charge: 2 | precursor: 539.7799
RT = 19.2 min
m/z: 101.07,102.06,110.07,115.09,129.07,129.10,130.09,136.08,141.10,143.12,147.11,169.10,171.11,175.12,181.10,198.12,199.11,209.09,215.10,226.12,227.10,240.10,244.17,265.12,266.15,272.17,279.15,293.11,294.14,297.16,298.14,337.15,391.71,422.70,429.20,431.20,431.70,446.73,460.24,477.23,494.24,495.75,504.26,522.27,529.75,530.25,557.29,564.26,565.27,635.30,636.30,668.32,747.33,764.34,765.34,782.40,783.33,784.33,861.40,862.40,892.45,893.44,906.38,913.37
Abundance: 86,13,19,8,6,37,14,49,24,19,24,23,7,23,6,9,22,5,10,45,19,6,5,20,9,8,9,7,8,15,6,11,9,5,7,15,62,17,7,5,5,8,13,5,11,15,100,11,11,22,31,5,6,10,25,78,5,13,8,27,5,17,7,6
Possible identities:
1) APQPQPPSEK: 0.99
PTMs: none
Chemical formula: C47H75N13O16
Calculated mass: 1077.5455 Da
Mass error: -0.2 ppm
Matched intensity: 46%
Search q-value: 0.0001
Order not shown by the fragments: P4-Q5, P7-E9
Peak annotations: 147.11 -> y1 | 460.24 -> y4 | 557.29 -> y5 | 782.40 -> y7 | 391.71 -> y7++ | 504.26 -> y9++ | 169.10 -> b2 | 297.16 -> b3 | 522.27 -> b5 | 129.10 -> y1-H2O | 130.09 -> y1-NH3 | 668.32 -> y6-NH3 | 892.45 -> y8-H2O | 893.44 -> y8-NH3 | 446.73 -> y8-H2O++ | 495.75 -> y9-NH3++ | 141.10 -> a2 | 636.30 -> internal PQPPSE | 101.07 -> immonium Q | 102.06 -> immonium E

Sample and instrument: The origin of the sample is Mus musculus. Protein cleavage by trypsin. Fragmentation was carried out by HCD, with Q Exactive HF as the instrument.